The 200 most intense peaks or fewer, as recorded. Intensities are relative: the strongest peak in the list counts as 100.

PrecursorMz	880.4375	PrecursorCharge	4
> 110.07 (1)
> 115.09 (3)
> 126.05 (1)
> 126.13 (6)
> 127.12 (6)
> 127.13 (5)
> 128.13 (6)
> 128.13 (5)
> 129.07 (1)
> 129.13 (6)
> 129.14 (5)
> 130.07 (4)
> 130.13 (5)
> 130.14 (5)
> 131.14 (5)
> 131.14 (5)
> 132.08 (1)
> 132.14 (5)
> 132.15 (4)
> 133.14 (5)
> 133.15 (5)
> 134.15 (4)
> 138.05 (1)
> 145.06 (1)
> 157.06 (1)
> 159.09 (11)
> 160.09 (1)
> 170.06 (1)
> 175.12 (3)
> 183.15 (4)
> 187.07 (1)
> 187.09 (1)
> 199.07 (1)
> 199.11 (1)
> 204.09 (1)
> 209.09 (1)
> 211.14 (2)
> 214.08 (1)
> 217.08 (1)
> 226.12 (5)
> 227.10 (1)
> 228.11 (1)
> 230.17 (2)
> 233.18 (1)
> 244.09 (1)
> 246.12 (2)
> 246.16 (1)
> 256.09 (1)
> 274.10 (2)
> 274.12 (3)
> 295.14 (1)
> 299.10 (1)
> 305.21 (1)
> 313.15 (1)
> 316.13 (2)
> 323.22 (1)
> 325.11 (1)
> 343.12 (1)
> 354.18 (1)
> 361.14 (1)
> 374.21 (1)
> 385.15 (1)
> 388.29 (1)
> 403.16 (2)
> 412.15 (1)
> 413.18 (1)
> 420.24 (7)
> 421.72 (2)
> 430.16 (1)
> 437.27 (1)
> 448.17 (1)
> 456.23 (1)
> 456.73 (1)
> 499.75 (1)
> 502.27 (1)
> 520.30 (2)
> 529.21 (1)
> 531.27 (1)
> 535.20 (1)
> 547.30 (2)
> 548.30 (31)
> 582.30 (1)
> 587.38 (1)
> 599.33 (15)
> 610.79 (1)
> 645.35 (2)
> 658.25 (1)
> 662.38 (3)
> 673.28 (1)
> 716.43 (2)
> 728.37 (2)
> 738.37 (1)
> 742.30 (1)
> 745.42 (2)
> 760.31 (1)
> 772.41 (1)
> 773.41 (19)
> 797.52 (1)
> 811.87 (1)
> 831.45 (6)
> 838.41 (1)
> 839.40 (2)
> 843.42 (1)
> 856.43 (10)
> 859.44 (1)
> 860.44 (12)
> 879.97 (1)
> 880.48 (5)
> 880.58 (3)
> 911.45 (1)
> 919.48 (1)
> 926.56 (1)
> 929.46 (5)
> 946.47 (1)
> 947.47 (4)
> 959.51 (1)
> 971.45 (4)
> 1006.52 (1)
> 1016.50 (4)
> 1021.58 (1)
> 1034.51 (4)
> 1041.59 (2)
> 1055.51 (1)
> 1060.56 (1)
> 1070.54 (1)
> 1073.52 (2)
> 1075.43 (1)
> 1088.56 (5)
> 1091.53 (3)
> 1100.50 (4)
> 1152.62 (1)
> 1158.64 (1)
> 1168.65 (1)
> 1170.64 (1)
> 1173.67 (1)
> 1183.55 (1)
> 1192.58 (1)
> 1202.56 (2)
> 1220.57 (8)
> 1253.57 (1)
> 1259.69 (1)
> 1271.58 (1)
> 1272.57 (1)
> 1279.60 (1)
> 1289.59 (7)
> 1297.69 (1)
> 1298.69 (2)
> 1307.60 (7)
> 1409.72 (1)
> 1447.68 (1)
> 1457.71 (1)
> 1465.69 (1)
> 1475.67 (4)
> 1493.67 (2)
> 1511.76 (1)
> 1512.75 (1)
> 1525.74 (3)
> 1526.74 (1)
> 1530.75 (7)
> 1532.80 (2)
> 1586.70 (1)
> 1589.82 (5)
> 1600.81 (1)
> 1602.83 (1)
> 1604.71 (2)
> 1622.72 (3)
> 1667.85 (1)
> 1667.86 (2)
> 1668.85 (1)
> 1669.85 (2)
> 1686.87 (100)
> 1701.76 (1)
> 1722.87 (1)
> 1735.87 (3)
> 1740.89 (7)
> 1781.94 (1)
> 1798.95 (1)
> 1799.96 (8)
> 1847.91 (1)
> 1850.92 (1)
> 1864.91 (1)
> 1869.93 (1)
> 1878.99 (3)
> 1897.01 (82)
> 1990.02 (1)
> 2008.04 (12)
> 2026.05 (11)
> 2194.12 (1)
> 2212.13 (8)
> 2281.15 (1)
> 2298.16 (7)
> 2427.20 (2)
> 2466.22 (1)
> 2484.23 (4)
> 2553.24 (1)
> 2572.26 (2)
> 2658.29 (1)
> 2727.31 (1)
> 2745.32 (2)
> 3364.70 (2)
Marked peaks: {"175.12": "y1+ +R", "246.16": "y2+ +A", "374.21": "y3+ +Q", "502.27": "y4+ +Q", "599.33": "y5+ +P", "728.37": "y6+ +E", "856.43": "y7+ +Q", "971.45": "y8+ +D", "1100.50": "y9+ +E", "1532.80": "y10+ +K(+304.21)", "1589.82": "y11+ +G", "1686.87": "y12+ +P", "1799.96": "y13+ +L", "1897.01": "y14+ +P", "2026.05": "y15+ +E", "2212.13": "y16+ +W", "2572.26": "y20+", "420.24": "b1+ +(+304.21)-D", "548.30": "b2+ +Q", "645.35": "b3+ +P", "773.41": "b4+ +Q", "860.44": "b5+ +S", "947.47": "b6+ +S", "1034.51": "b7+ +S", "1091.53": "b8+ +G", "1220.57": "b9+ +E", "1307.60": "b10+ +S", "1493.67": "b11+ +W", "1622.72": "b12+ +E", "582.30": "y5-NH3+", "838.41": "y7-H2O+", "839.40": "y7-NH3+", "1669.85": "y12-NH3+", "1781.94": "y13-H2O+", "1878.99": "y14-H2O+", "2008.04": "y15-H2O+", "2194.12": "y16-H2O+", "2281.15": "y17-H2O+", "531.27": "b2-NH3+", "843.42": "b5-NH3+", "929.46": "b6-H2O+", "1016.50": "b7-H2O+", "1073.52": "b8-H2O+", "1202.56": "b9-H2O+", "1289.59": "b10-H2O+", "1475.67": "b11-H2O+", "1604.71": "b12-H2O+", "1701.76": "b13-H2O+", "520.30": "a2+", "745.42": "a4+", "919.48": "a6+", "1006.52": "a7+", "1192.58": "a9+", "1279.60": "a10+", "1465.69": "a11+", "145.06": "internal-SG", "183.15": "internal-PL-CO", "187.07": "internal-GE", "199.07": "internal-ES-H2O", "199.11": "internal-EP-CO", "209.09": "internal-EP-H2O", "211.14": "internal-PL", "217.08": "internal-ES", "226.12": "internal-QP", "227.10": "internal-EP", "244.09": "internal-DQ", "246.12": "internal-SW-CO", "256.09": "internal-SGE-H2O", "274.10": "internal-SGE", "274.12": "internal-SW", "295.14": "internal-PQS-H2O", "313.15": "internal-PQS", "316.13": "internal-WE", "354.18": "internal-QPQ", "361.14": "internal-SSGE", "385.15": "internal-ESW-H2O", "403.16": "internal-ESW", "413.18": "internal-WEP", "587.38": "internal-PGK(+304.21)", "716.43": "internal-PGK(+304.21)E", "797.52": "internal-PLPGK(+304.21)", "831.45": "internal-PGK(+304.21)ED", "926.56": "internal-PLPGK(+304.21)E", "959.51": "internal-PGK(+304.21)EDQ", "159.09": "imm. W", "305.21": "cleaved tag", "126.13": "reporter", "127.12": "reporter", "127.13": "reporter", "128.13": "reporter", "128.13": "reporter", "129.13": "reporter", "129.14": "reporter", "130.13": "reporter", "130.14": "reporter", "131.14": "reporter", "131.14": "reporter", "132.14": "reporter", "132.15": "reporter", "133.14": "reporter", "133.15": "reporter", "134.15": "reporter", "160.09": "imm. W iso1"}
Best match: (+304.21)-DQPQSSSGESWEPLPGK(+304.21)EDQEPQQAR
Probability: 99%
Precursor error: +0.1 ppm; Matched intensity: 82%; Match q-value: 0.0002; Protein match: RING-type E3 ubiquitin transferase (Pja1, A0A8I6AEG5); Residues: 373-398; Precursor neutral mass: 3517.721 Da; Order not shown by the fragments: none

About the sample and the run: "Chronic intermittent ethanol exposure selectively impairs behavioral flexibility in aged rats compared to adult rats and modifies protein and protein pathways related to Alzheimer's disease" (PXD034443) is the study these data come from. Biological source: Rattus norvegicus. Sample conditions: material: hippocampus; time: young adult (8 weeks old at start); tmt mix: ethanol gavage and water gavage rats; fraction: 11. Digestion enzyme: trypsin. The peptides were measured on Q Exactive HF.